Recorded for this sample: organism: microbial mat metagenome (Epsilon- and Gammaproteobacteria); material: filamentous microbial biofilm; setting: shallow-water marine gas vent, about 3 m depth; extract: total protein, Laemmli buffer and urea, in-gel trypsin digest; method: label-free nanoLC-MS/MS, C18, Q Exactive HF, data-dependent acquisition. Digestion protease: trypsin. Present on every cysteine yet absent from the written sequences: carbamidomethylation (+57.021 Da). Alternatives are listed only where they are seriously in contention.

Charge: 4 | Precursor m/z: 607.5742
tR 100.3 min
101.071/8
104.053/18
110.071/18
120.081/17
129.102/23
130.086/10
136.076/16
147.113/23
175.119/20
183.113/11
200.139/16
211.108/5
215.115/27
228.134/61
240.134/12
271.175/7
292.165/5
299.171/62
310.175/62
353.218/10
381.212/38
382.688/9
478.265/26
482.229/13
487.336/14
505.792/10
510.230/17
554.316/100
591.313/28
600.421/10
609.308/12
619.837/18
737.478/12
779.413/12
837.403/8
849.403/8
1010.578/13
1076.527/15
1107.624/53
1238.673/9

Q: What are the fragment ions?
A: [(104.053, "immonium M"), (110.071, "immonium H"), (175.119, "y1"), (200.139, "a2"), (211.108, "b2-NH3"), (228.134, "b2"), (240.134, "internal-PAA"), (271.175, "a3"), (299.171, "b3"), (353.218, "internal-PAAL"), (381.212, "b4-NH3"), (487.336, "y4"), (505.792, "y9++"), (554.316, "y10++"), (600.421, "y5"), (619.837, "y11++"), (737.478, "y6"), (837.403, "b8"), (1010.578, "y9"), (1076.527, "b11"), (1107.624, "y10"), (1238.673, "y11")]

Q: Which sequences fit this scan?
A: INAVAHACPAALMPGSEHLALKR
Estimated confidence: confident, 99%

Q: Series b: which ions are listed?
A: b2, b3, b8 and b11.

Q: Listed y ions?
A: y1, y4, y5, y6, y9, y10 and y11.